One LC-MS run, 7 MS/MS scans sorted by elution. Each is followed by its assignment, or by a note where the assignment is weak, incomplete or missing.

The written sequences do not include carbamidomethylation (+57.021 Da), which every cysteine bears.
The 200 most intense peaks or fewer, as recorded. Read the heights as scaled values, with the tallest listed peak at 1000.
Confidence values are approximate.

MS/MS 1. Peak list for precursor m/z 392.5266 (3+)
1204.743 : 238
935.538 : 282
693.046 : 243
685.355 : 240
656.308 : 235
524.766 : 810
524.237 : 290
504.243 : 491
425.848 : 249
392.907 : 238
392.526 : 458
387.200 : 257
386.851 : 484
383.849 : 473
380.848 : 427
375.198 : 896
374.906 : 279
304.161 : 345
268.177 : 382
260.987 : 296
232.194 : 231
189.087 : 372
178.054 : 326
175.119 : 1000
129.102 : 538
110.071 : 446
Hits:
1. KREEEEAER | 95%
Peak labels: 175.119 [y_1], 268.177 [b_2-NH3], 304.161 [y_2], 375.198 [y_3], 386.851 [p-NH3^3], 392.526 [p^3], 504.243 [y_4], 524.237 [y_8^2]

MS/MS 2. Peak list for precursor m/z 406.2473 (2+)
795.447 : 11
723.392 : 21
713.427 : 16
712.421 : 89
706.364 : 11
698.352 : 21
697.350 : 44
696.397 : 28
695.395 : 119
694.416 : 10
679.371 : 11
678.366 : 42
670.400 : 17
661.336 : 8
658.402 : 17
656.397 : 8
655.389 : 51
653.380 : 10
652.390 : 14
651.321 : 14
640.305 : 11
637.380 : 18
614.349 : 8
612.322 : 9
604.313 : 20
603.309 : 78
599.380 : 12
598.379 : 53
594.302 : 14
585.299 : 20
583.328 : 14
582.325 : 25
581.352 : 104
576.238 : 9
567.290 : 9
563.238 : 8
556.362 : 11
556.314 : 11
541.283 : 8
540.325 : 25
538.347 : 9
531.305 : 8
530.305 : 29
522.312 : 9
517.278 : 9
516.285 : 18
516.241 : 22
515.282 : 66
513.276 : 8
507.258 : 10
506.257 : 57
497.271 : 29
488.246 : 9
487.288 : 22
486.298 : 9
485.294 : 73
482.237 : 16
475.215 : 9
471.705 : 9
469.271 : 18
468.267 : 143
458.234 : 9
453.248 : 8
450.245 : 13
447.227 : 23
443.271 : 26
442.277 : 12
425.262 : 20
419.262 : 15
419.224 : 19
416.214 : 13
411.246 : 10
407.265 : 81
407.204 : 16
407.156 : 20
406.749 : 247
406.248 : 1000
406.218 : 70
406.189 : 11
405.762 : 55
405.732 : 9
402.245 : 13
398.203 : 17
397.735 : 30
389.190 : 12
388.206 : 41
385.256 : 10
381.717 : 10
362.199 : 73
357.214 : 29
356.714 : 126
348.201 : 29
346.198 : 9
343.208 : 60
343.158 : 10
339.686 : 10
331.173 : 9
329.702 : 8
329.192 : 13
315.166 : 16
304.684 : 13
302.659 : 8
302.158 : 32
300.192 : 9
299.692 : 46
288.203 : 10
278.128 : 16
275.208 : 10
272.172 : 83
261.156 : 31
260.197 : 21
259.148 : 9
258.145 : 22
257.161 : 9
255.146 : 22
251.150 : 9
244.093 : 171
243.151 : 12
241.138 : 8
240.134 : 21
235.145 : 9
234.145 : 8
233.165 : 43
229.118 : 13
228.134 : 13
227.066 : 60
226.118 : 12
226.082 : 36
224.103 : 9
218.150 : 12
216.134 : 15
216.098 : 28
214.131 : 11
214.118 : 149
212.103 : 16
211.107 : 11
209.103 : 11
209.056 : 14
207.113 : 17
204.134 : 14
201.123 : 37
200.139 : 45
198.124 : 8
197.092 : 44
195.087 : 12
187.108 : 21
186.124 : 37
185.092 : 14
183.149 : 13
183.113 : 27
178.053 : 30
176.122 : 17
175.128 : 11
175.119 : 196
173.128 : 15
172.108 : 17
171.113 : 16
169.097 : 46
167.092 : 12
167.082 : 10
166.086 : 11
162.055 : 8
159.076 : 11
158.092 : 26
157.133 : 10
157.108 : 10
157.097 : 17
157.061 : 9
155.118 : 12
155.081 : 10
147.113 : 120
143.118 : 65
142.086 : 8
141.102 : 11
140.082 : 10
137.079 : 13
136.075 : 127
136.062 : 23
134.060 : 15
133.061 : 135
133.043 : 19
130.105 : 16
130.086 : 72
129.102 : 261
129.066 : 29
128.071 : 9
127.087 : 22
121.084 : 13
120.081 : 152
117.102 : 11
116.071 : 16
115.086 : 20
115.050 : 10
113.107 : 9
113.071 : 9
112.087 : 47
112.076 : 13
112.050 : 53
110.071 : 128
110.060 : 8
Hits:
1. VNIGRPR | 70%
Peak labels: 112.087 [imm R-NH3], 157.108 [y_1-H2O], 158.092 [y_1-NH3], 175.119 [y_1], 176.122 [y_1+i], 186.124 [a_2], 197.092 [b_2-NH3], 214.118 [b_2], 243.151 [y_4^2], 255.146 [y_2-NH3], 272.172 [y_2], 299.692 [y_5^2], 300.192 [y_5^2+i], 348.201 [y_6-NH3^2], 356.714 [y_6^2], 357.214 [y_6^2+i], 397.735 [p-NH3^2], 406.248 [p^2], 406.749 [p^2+i], 411.246 [y_3-NH3], 468.267 [y_4-NH3], 469.271 [y_4-NH3+i], 485.294 [y_4], 486.298 [y_4+i], 522.312 [b_5-H2O], 540.325 [b_5], 581.352 [y_5-NH3], 598.379 [y_5], 599.380 [y_5+i], 637.380 [b_6], 695.395 [y_6-NH3], 696.397 [y_6-NH3+i], 712.421 [y_6], 713.427 [y_6+i]

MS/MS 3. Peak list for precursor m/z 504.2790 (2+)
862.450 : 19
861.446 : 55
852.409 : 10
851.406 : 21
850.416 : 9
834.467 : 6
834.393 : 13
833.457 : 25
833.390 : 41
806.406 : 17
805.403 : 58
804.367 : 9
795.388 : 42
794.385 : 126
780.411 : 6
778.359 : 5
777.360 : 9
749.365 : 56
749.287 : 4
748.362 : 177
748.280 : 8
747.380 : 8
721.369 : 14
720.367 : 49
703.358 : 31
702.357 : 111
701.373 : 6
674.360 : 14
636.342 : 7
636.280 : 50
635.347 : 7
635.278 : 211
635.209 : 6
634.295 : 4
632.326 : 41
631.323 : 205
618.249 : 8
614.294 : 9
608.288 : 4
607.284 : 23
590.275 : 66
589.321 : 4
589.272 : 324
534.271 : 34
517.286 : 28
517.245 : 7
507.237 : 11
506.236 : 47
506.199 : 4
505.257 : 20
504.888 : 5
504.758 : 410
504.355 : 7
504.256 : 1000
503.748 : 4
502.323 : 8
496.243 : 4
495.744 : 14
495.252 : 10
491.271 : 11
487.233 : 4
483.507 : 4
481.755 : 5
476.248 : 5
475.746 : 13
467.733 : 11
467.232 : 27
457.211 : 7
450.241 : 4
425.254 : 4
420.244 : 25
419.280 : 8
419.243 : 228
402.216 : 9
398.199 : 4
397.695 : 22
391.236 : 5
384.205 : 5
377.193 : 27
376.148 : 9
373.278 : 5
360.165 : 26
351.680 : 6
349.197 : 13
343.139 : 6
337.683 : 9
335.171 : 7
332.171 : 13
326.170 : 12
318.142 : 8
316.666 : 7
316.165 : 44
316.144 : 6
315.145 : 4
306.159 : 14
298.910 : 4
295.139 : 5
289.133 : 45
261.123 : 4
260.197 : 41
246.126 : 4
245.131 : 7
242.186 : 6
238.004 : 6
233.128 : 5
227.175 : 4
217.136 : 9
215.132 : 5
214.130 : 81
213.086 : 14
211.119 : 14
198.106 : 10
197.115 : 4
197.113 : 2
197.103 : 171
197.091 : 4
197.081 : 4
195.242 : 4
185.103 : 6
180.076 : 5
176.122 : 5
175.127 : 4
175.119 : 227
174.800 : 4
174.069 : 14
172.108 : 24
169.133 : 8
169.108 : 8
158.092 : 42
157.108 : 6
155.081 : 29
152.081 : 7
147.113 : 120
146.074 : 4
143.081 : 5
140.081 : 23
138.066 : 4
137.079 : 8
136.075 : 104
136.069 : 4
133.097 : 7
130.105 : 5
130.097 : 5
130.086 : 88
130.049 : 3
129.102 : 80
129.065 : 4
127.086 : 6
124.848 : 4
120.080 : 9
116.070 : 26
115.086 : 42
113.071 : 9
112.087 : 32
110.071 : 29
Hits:
1. ARYDEIIK | 70%
Peak labels: 112.087 [imm R-NH3], 129.102 [y_1-H2O], 130.086 [y_1-NH3], 136.075 [imm Y], 137.079 [imm Y+i], 147.113 [y_1], 211.119 [b_2-NH3], 242.186 [y_2-H2O], 260.197 [y_2], 318.142 [b_5^2], 373.278 [y_3], 502.323 [y_4], 506.236 [b_4], 507.237 [b_4+i], 607.284 [a_5], 608.288 [a_5+i], 618.249 [b_5-NH3], 635.278 [b_5], 636.280 [b_5+i], 720.367 [a_6], 721.369 [a_6+i], 748.362 [b_6], 749.365 [b_6+i], 780.411 [y_6], 861.446 [b_7], 862.450 [b_7+i]
Looks chimeric with: GRYPDIMR, charge 2, m/z 504.26; its peaks: 175.119 [y_1], 214.130 [b_2], 306.159 [y_2], 377.193 [b_3], 419.243 [y_3], 534.271 [y_4], 589.272 [b_5], 631.323 [y_5], 702.357 [b_6], 794.385 [y_6]

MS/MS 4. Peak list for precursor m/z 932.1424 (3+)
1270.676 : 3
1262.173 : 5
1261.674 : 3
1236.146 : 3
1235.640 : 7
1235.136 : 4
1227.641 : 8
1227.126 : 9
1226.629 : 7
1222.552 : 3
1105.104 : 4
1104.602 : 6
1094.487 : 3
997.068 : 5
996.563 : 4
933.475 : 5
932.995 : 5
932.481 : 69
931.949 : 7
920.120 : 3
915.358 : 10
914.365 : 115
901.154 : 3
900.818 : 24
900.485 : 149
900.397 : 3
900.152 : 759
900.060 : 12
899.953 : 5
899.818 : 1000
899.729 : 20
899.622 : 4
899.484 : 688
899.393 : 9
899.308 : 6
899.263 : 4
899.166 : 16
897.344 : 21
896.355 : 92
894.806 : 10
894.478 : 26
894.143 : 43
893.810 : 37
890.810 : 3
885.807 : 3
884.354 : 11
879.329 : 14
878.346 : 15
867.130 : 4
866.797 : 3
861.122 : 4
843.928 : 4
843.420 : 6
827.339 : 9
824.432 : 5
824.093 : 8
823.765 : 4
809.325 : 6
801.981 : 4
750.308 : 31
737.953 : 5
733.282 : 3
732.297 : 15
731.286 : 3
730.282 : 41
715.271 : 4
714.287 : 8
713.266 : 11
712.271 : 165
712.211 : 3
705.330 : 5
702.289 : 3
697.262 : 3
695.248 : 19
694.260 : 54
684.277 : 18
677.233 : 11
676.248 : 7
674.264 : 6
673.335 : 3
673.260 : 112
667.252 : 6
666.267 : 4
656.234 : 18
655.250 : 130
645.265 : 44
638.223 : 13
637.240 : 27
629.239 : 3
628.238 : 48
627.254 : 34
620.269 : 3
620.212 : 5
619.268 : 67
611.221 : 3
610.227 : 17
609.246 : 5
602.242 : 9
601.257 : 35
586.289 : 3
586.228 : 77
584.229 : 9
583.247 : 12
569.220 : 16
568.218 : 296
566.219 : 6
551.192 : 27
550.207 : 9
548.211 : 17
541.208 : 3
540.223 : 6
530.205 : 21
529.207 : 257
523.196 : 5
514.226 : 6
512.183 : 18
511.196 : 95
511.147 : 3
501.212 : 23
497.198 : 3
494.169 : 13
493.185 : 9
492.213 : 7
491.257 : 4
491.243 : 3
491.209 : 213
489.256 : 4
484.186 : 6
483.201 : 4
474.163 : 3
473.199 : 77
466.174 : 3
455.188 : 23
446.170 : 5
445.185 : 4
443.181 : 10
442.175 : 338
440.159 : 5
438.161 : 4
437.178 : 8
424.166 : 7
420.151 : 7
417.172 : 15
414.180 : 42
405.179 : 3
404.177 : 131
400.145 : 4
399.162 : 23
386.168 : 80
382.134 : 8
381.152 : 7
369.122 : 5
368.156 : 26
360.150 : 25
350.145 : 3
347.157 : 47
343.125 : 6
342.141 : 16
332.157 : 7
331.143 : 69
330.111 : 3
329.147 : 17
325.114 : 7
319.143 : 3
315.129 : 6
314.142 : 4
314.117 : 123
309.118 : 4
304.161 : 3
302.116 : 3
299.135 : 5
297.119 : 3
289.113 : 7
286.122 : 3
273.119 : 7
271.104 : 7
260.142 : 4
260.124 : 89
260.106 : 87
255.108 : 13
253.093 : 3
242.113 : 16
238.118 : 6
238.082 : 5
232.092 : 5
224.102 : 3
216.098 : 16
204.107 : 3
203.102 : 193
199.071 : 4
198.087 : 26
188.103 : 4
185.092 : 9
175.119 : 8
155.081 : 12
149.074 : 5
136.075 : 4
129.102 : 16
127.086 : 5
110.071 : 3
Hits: unknown

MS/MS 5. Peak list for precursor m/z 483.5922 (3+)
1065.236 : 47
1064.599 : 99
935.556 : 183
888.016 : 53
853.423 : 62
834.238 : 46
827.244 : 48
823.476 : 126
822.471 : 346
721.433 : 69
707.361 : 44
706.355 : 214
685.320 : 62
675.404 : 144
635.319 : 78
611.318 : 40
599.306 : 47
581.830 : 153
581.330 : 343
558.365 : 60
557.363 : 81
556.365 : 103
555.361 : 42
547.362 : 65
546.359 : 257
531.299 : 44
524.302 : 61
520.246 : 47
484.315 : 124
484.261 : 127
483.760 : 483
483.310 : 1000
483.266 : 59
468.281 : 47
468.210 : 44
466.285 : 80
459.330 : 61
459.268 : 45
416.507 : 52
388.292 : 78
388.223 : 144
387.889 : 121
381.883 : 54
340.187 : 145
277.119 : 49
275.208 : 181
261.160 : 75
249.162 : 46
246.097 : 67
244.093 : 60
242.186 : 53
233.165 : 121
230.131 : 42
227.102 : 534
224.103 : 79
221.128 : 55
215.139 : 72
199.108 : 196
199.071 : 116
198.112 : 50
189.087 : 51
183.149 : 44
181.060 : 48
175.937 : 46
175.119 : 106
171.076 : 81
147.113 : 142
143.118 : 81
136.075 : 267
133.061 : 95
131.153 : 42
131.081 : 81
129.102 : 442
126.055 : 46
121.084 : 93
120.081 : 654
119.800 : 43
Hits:
1. ESAPEIFESAIKK | 99%
Peak labels: 120.081 [imm F], 121.084 [imm F+i], 129.102 [y_1-H2O], 147.113 [y_1], 189.087 [a_2], 199.071 [b_2-H2O], 275.208 [y_2], 340.187 [internal PEI], 387.889 [y_10^3], 388.223 [y_10^3+i], 388.292 [y_3], 459.330 [y_4], 468.281 [y_8^2], 546.359 [y_5], 547.362 [y_5+i], 581.330 [y_10^2], 581.830 [y_10^2+i], 675.404 [y_6], 822.471 [y_7], 823.476 [y_7+i], 935.556 [y_8], 1064.599 [y_9]

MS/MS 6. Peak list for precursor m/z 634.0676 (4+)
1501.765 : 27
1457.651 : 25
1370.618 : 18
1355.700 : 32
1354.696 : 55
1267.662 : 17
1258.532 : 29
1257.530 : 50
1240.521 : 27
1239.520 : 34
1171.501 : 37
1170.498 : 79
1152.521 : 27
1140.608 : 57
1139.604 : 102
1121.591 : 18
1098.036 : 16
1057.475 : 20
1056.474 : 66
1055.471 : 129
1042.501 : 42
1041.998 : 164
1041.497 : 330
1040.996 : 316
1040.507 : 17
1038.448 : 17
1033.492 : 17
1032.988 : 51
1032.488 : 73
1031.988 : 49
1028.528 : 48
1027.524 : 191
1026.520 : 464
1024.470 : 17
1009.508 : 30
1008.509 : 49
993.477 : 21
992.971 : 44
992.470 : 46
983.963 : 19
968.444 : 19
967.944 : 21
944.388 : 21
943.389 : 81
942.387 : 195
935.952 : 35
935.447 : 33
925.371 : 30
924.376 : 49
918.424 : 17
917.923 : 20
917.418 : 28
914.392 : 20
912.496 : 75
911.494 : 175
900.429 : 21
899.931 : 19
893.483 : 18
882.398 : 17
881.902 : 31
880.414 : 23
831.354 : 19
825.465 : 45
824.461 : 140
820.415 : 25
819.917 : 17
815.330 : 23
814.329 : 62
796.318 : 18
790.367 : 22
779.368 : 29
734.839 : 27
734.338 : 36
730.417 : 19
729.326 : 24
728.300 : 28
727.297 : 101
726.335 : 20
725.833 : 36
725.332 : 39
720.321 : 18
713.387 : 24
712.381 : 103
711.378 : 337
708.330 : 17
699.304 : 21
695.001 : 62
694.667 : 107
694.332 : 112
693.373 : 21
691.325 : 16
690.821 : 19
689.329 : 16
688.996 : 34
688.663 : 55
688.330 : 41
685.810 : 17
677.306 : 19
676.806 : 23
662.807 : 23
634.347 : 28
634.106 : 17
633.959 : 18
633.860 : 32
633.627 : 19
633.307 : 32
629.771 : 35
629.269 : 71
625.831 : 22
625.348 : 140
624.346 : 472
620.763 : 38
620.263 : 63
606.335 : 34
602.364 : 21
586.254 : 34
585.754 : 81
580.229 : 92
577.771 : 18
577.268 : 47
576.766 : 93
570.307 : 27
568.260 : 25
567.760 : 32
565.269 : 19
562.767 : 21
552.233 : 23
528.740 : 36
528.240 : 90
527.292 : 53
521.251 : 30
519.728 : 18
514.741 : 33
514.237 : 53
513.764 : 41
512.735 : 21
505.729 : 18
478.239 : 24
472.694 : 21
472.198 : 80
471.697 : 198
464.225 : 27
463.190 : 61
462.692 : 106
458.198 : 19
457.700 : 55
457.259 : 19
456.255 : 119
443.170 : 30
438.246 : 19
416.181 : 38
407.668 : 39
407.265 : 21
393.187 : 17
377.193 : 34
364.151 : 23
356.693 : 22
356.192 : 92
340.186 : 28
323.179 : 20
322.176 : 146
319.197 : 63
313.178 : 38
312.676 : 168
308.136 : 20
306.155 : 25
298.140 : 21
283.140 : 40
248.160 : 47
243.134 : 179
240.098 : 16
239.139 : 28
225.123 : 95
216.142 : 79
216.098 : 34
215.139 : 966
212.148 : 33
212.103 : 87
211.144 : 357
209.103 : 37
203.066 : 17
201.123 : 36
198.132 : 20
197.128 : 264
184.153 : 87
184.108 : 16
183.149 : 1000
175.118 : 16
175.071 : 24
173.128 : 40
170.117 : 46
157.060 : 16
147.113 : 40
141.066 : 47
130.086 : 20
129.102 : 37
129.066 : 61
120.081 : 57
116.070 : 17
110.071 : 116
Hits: unidentified
Seems to contain ions of: ELPLPNACHFSQINSLSPAHATK, charge 4, m/z 633.82; its peaks: 147.113 [y_1], 243.134 [b_2], 248.160 [y_2], 319.197 [y_3], 340.186 [b_3], 456.255 [y_4], 527.292 [y_5], 624.346 [y_6], 711.378 [y_7], 824.461 [y_8], 911.494 [y_9], 1032.488 [b_9]

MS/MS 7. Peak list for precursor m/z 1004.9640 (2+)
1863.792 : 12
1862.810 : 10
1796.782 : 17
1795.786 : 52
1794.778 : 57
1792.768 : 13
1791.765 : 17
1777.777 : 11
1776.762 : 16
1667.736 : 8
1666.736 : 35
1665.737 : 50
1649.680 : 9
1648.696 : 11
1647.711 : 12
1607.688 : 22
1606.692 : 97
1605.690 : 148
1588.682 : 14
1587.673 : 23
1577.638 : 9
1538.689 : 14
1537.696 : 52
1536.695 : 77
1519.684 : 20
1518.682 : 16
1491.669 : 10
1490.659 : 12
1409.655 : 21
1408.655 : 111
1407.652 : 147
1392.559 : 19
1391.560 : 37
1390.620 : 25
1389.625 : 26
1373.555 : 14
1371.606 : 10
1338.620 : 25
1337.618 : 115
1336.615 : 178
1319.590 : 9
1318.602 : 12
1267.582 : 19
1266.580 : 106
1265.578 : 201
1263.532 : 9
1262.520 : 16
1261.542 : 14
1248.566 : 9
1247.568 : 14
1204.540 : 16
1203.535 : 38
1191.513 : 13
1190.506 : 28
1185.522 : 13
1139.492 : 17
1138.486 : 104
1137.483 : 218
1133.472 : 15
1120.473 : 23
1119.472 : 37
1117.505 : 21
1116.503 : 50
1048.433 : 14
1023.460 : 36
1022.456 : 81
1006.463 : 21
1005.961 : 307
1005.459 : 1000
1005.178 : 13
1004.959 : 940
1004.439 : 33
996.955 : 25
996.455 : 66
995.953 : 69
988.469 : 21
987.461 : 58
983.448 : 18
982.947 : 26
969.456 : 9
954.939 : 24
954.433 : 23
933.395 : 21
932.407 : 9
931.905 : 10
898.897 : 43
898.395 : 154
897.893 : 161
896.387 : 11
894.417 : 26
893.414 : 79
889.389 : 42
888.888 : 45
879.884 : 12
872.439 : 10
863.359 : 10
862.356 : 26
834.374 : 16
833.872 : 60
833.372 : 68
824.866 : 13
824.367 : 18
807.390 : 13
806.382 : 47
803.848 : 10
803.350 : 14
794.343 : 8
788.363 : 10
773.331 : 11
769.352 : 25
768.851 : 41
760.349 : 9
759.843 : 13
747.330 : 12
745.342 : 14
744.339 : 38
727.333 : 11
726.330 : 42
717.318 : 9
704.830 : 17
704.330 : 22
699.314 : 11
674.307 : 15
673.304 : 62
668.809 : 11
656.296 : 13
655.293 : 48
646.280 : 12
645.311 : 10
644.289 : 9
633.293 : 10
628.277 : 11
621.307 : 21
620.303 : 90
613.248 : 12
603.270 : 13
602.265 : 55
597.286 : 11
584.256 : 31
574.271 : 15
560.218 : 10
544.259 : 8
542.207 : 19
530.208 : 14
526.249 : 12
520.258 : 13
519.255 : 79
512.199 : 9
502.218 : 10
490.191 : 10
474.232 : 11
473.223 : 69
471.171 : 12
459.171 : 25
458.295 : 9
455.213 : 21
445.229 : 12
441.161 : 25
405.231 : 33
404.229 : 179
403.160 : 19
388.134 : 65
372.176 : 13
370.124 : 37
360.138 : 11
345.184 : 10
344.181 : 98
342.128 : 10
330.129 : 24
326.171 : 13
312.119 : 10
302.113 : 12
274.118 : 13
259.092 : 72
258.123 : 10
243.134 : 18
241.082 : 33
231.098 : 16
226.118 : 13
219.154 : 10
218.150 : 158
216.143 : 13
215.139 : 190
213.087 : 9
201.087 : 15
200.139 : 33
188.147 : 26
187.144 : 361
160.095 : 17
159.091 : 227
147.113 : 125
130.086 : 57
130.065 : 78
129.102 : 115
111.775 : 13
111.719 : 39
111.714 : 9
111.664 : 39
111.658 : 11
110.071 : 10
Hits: not identified

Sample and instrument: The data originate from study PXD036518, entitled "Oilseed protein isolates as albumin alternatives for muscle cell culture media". The sample: organism: Brassica napus; material: rapeseed protein isolate; extract: alkaline extraction, acid precipitation, soluble at pH 7.2, ultrafiltration 3 kDa. Protein cleavage by trypsin. Fragmentation: HCD; instrument: Orbitrap Exploris 480.